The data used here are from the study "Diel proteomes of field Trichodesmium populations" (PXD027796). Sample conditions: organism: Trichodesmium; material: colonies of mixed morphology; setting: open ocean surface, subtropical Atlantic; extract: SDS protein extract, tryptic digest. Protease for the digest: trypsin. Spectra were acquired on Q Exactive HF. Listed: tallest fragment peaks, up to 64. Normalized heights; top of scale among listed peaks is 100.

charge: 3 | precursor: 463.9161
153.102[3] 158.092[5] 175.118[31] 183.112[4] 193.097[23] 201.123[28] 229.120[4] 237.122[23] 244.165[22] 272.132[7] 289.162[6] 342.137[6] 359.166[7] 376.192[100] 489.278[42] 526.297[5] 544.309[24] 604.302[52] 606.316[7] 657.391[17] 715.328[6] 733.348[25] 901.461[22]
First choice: KIQSSLEDISNR
Estimated confidence: 99%
Other candidates: none
PTMs: none | Formula: C57H100N18O22 | Calculated monoisotopic mass: 1388.7260 Da | Error: +0.4 ppm | Matched intensity: 82% | Bonds covered: 7 of 11 | Neutral mass: 1388.726 Da | Residues whose order the peaks leave open: K1-S5
Labelled peaks:
m/z 175.118: y1+
m/z 289.162: y2+
m/z 376.192: y3+
m/z 489.278: y4+
m/z 604.302: y5+
m/z 733.348: y6+
m/z 544.309: b5+
m/z 657.391: b6+
m/z 901.461: b8+
m/z 158.092: y1-NH3+
m/z 272.132: y2-NH3+
m/z 359.166: y3-NH3+
m/z 715.328: y6-H2O+
m/z 526.297: b5-H2O+
m/z 183.112: internal SL-H2O
m/z 201.123: internal SL
m/z 229.120: internal DI